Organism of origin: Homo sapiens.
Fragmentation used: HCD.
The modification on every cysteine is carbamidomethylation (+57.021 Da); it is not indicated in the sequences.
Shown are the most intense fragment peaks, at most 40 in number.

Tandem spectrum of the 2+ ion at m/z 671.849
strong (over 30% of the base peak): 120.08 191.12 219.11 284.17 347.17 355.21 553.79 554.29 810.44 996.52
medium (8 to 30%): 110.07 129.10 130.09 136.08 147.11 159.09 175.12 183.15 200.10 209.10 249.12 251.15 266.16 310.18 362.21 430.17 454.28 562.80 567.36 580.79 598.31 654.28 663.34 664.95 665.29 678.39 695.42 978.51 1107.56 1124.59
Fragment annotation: 110.07 [imm H]; 120.08 [imm F]; 129.10 [y1-H2O]; 130.09 [y1-NH3]; 147.11 [y1]; 159.09 [imm W]; 191.12 [a2]; 200.10 [AQ internal]; 209.10 [AH internal]; 219.11 [b2]; 266.16 [y2-H2O]; 284.17 [y2]; 347.17 [b3]; 355.21 [y3]; 430.17 [QWD internal]; 454.28 [y4]; 553.79 [y9-H2O^2+]; 554.29 [y9-NH3^2+]; 562.80 [y9^2+]; 567.36 [y5]; 598.31 [y10^2+]; 678.39 [y6-NH3]; 695.42 [y6]; 810.44 [y7]; 978.51 [y8-H2O]; 996.52 [y8]; 1107.56 [y9-NH3]; 1124.59 [y9]
Best candidate: FAQWDQLVAHK
Confidence: very strong, 99%
PTMs: none | Elemental formula: C63H91N17O16 | Intensity explained: 86% | Taxon: Homo sapiens | Residues whose order the peaks leave open: none